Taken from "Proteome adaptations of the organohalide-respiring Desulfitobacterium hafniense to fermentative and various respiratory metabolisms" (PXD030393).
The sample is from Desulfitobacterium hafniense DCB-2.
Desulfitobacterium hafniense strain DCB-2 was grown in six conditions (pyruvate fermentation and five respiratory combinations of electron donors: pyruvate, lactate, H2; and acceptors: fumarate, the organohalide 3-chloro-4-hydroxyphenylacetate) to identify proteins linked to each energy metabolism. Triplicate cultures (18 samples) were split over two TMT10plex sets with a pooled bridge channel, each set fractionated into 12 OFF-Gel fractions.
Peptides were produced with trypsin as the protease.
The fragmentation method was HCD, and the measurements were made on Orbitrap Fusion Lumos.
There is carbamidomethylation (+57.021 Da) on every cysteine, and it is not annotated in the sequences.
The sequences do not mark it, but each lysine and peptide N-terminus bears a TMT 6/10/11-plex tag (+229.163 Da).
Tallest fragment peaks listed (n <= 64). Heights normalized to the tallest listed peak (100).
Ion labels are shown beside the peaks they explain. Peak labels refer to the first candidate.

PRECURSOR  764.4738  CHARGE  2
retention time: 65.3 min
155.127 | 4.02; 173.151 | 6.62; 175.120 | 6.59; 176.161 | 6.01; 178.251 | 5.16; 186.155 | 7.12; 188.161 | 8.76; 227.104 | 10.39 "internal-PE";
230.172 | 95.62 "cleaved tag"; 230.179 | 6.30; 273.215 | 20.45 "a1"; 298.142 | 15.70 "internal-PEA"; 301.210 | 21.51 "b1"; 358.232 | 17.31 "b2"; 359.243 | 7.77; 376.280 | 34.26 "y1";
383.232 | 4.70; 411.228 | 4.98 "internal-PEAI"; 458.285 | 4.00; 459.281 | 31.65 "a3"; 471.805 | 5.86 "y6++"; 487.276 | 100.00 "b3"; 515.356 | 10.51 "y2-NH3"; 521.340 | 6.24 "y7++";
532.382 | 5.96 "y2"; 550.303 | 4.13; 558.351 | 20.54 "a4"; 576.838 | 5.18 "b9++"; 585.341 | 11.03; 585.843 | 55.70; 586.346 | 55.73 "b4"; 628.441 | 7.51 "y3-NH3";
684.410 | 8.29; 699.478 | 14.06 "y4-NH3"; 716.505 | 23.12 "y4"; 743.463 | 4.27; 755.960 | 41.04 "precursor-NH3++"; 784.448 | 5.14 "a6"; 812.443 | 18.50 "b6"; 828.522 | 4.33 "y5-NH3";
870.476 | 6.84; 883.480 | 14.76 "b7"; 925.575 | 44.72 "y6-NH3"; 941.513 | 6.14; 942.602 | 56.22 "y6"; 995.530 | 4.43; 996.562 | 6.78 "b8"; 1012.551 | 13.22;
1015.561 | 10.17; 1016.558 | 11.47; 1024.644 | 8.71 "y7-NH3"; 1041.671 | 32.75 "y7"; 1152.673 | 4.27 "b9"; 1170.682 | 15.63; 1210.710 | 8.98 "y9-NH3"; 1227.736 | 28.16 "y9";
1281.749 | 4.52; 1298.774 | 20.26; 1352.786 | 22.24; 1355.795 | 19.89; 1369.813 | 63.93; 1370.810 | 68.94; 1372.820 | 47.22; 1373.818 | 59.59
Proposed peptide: AGEVPEAIRK (prob. 0.99)
Modified residues: only the fixed ones
Formula: C62[13C]8H120N16[15N]2O19
Mass error: +9.4 ppm
Share of listed intensity explained: 60%
Cleavages seen: 8 of 9
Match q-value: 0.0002
Residues the ladder does not order: P5-E6